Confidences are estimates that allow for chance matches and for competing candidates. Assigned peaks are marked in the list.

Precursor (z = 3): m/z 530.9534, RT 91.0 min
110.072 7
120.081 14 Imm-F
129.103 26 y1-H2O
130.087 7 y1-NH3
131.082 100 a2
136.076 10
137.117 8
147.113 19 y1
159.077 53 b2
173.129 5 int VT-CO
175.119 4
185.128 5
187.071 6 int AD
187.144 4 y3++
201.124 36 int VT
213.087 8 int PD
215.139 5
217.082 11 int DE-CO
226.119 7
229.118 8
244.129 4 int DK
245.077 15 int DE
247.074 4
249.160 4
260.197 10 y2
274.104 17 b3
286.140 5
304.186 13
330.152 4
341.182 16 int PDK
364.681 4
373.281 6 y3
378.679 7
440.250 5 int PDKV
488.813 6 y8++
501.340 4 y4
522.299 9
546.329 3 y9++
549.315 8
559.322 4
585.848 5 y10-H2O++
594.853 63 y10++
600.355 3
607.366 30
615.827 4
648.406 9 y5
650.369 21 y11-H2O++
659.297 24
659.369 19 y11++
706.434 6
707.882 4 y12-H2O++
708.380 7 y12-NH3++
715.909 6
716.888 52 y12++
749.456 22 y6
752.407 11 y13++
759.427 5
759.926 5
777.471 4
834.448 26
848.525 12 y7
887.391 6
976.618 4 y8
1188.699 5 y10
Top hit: SADEPDKVTFQLLK
Certainty: 99%
Precursor error: +5.2 ppm; Explained intensity: 72%; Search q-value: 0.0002; Organism: Drosophila melanogaster; Observed mass: 1589.838 Da; Residues the ladder does not order: none

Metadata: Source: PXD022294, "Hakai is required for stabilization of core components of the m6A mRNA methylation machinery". The analysed material came from Drosophila melanogaster. Sample conditions: strain: S2R+; material: cells; silac mix: Hakai knockdown (heavy) vs lacZ control knockdown (light), forward. The protease used was trypsin. The fragmentation method was HCD, and the measurements were made on Q Exactive Plus.